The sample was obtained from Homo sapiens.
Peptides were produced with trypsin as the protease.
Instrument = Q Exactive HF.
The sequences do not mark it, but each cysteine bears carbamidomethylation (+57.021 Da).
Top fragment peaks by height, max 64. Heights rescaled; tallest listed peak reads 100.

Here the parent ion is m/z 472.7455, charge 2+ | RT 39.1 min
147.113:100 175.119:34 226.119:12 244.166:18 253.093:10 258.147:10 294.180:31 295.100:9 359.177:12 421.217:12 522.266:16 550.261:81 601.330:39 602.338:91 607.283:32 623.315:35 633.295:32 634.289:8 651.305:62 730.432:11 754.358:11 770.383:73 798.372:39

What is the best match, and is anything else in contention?
* RTYETFK: 0.95

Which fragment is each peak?
y1 = 147.113, y2 = 294.180, b3 = 421.217, a4 = 522.266, b4 = 550.261, a5 = 623.315, b5-H2O = 633.295, b5-NH3 = 634.289, b5 = 651.305, a6 = 770.383, b6 = 798.372